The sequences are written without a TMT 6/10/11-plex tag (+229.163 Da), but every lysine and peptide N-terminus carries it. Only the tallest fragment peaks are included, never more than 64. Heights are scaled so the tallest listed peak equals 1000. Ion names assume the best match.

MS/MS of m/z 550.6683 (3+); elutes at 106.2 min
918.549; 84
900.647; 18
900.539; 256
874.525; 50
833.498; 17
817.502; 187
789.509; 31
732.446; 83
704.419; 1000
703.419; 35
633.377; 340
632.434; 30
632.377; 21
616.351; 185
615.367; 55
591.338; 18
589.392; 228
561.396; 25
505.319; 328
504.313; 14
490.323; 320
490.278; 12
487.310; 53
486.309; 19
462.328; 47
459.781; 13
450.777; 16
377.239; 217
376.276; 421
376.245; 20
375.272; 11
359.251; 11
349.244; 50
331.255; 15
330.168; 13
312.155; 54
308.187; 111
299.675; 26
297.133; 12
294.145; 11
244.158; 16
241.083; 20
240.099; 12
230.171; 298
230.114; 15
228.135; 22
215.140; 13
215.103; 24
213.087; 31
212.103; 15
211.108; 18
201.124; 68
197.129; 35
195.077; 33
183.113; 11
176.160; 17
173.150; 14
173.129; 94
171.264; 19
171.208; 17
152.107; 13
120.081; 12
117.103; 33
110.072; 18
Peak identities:
* 120.081 = immonium F
* 173.129 = int TV-CO
* 183.113 = int TV-H2O
* 197.129 = int LT-H2O
* 201.124 = int TV
* 215.103 = int VD
* 215.140 = int LT
* 228.135 = int VQ
* 230.171 = cleaved tag
* 244.158 = y_2-H2O++
* 308.187 = y_3-H2O++
* 312.155 = int DLT-H2O
* 330.168 = int DLT
* 349.244 = a_1
* 359.251 = y_1-NH3
* 376.276 = y_1
* 377.239 = b_1
* 462.328 = a_2
* 487.310 = y_2-H2O
* 490.323 = b_2
* 505.319 = y_2
* 561.396 = a_3
* 589.392 = b_3
* 615.367 = y_3-H2O
* 616.351 = y_3-NH3
* 633.377 = y_3
* 704.419 = b_4
* 732.446 = y_4
* 789.509 = a_5
* 817.502 = b_5
* 833.498 = y_5
* 900.539 = b_6-H2O
* 918.549 = b_6
Best hit: FIVDLTVQEK 99%
Mods: only the fixed ones
Molecular formula: C71[13C]8H130N14[15N]2O21
Explained intensity: 88%
Backbone bonds with an ion: 9 of 9
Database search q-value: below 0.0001

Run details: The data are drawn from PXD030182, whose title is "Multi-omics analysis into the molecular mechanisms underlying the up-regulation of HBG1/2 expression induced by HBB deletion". organism=Homo sapiens. FASP trypsin digestion, 6-plex TMT labelling, HPLC peptide fractionation, TiO2 phosphopeptide enrichment; nano-LC (EASY-nLC 1000) C18 gradient with formic acid/acetonitrile, Orbitrap Exploris 480, DDA top-15 HCD. Recorded for this sample: strain: HUDEP2; material: cells; mixed conditions: wild type and HBB knockout. Peptides were generated by digestion with trypsin. These are HCD spectra.